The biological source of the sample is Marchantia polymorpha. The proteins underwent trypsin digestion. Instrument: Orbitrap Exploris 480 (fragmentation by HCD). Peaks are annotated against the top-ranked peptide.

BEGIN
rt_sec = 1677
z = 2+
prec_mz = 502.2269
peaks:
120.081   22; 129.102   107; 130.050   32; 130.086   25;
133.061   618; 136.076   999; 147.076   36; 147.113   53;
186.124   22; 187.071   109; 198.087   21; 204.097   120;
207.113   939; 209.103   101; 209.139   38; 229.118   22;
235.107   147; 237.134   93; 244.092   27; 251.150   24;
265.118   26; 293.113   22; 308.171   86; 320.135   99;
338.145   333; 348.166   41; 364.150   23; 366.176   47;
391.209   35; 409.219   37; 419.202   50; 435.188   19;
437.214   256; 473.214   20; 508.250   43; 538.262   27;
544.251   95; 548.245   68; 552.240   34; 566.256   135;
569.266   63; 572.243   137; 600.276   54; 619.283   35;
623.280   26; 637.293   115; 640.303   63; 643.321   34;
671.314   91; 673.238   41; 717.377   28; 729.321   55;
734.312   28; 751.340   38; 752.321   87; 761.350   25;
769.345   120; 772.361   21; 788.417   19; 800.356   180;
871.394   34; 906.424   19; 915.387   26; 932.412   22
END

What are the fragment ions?
133.061 is y1 +N, 204.097 is y2 +A, 569.266 is y5 +HVE, 640.303 is y6 +A, 769.345 is y7 +E, 932.412 is y8 +Y, 235.107 is b2 +AY, 364.150 is b3 +E, 435.188 is b4 +A, 572.243 is b5 +H, 671.314 is b6 +V, 800.356 is b7 +E, 871.394 is b8 +A, 187.071 is y2-NH3, 552.240 is y5-NH3, 623.280 is y6-NH3, 751.340 is y7-H2O, 752.321 is y7-NH3, 915.387 is y8-NH3, 207.113 is a2, 544.251 is a5, 643.321 is a6, 772.361 is a7, 209.103 is internal AH, 209.139 is internal HV-CO, 229.118 is internal VE, 237.134 is internal HV, 265.118 is internal YE-CO, 293.113 is internal YE, 308.171 is internal AHV, 320.135 is internal EAH-H2O, 338.145 is internal EAH, 348.166 is internal HVE-H2O, 366.176 is internal HVE, 437.214 is internal EAHV, 136.076 is imm Y

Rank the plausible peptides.
1. AYEAHVEAN (prob. 99%)

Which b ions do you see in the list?
b2, b3, b4, b5, b6, b7 and b8.

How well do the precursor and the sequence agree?
The computed m/z is 502.2276; the error is therefore -1.4 ppm.

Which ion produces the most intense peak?
The signal at m/z 136.076 is annotated imm Y: the immonium ion of tyrosine.

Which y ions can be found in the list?
y1, y2, y5, y6, y7 and y8.